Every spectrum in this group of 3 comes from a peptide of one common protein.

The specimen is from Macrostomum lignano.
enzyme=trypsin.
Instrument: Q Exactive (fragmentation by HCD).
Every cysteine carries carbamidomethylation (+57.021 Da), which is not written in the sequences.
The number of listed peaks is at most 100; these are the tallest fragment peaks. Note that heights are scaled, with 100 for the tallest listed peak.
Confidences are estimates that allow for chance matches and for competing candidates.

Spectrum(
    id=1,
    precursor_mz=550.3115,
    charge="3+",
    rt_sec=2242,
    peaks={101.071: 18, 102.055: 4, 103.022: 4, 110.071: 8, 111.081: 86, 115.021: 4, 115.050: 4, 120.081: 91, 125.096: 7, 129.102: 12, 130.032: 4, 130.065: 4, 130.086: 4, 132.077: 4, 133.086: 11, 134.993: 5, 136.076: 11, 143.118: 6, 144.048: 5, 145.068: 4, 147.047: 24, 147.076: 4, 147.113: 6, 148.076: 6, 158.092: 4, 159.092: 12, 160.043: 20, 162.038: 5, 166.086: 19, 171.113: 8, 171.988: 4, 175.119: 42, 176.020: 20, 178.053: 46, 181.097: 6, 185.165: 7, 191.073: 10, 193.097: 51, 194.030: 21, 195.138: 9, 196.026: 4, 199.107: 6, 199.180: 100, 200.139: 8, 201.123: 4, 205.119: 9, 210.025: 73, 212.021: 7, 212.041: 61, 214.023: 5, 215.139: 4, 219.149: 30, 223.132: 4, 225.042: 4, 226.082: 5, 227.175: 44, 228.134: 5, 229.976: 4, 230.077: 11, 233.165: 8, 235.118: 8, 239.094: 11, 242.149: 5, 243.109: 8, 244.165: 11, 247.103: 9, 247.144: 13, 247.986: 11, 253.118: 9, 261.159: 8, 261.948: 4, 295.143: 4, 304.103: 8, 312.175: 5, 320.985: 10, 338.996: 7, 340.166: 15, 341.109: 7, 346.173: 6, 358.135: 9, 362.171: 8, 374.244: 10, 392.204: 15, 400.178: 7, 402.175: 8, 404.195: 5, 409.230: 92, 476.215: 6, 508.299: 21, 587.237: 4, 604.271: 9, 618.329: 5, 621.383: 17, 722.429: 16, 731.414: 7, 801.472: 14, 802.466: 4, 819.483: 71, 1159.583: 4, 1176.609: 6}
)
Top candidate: LLFVDNQPTLVPHR
Reliability: firm, 99%
Ion assignments: a2 199.180, y3 409.230, Imm-F 120.081, y7 819.483, b2 227.175, y1 175.119, y4 508.299, Imm-Q 101.071, y5 621.383, y6 722.429, y3-NH3 392.204, y7-H2O 801.472, b3 374.244, y3^2+ 205.119, int DNQ 358.135, int FVD 362.171, Imm-H 110.071, int FVDN 476.215, y10 1176.609, y2 312.175, y1-NH3 158.092, y10-NH3 1159.583

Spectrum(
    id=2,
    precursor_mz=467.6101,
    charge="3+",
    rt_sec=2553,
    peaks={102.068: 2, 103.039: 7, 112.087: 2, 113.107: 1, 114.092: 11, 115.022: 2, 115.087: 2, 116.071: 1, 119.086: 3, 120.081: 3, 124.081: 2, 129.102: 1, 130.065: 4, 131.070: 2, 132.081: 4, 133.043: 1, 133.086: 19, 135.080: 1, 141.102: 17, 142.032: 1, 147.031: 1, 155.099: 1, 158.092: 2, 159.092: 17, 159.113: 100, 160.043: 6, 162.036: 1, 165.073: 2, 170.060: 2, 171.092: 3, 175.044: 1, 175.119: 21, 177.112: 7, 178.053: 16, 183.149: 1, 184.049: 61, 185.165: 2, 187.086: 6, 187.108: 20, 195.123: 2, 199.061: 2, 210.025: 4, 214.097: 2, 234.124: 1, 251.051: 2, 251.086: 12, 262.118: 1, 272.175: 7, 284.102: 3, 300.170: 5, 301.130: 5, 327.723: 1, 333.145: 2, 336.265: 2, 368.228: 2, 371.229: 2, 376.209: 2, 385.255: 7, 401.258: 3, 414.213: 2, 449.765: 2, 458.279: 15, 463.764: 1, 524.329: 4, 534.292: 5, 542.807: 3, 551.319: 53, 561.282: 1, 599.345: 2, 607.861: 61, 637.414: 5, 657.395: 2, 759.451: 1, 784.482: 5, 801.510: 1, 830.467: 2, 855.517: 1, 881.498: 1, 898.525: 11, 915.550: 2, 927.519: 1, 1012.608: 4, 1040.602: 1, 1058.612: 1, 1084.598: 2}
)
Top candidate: SVIWNFIRPIR
Reliability: firm, 99%
Ion assignments: a2 159.113, y9^2+ 607.861, y8^2+ 551.319, y1 175.119, b2 187.108, Imm-W 159.092, y7^2+ 458.279, y7-NH3 898.525, int IW-CO 272.175, y3 385.255, int IW 300.170, y6-NH3 784.482, y5-NH3 637.414, int WN 301.130, y4-NH3 524.329, y6^2+ 401.258, Imm-F 120.081, y8-NH3^2+ 542.807, y9-NH3^2+ 599.345, y3-NH3 368.228, Imm-R-NH3 112.087, int IWN 414.213, y8-NH3 1084.598, y7-NH3^2+ 449.765, y7 915.550, y10^2+ 657.395, y1-NH3 158.092, y5^2+ 327.723, int IWNF 561.282, y6 801.510, int NF 262.118, int NF-CO 234.124

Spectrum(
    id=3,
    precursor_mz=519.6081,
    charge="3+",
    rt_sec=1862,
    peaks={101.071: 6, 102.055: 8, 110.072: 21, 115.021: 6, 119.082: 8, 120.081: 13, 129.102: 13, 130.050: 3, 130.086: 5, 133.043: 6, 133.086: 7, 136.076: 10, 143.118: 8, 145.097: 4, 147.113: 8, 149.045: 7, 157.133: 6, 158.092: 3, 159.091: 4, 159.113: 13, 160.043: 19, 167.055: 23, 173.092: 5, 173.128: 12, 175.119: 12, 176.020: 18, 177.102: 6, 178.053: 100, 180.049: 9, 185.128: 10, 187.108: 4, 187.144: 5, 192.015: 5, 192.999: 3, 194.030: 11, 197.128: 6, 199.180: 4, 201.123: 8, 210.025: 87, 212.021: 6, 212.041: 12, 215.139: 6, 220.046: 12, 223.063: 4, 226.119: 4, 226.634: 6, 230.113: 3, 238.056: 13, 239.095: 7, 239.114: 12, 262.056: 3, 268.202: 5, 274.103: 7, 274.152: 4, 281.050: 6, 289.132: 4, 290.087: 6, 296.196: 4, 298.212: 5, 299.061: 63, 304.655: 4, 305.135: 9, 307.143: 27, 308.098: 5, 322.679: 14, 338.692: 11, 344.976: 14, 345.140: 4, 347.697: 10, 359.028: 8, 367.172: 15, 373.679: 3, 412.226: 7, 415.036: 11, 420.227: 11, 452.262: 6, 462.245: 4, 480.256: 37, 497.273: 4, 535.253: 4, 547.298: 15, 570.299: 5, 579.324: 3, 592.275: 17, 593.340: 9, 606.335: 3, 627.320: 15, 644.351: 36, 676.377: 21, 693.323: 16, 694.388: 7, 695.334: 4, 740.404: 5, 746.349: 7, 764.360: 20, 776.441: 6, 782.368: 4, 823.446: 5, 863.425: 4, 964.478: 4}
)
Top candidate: HTQIITVATGDLCK
Reliability: firm, 99%
Ion assignments: b4 480.256, y2 307.143, b6-H2O 676.377, Imm-H 110.072, y7 764.360, y5 592.275, y6 693.323, b3 367.172, y1-H2O 129.102, b2 239.114, b6-H2O^2+ 338.692, y3 420.227, b6^2+ 347.697, b5 593.340, y1 147.113, int TGD 274.103, b6 694.388, y7-H2O 746.349, Imm-C(cam) 133.043, a4 452.262, Imm-Q 101.071, y1-NH3 130.086, b4-H2O 462.245, y4 535.253, y8 863.425, y2-H2O 289.132, int ATGD 345.140, y9 964.478, int ATG 230.113, y7-H2O^2+ 373.679

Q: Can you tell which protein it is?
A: VWFA domain-containing protein (BOX15_Mlig022224g1, A0A267GJ37).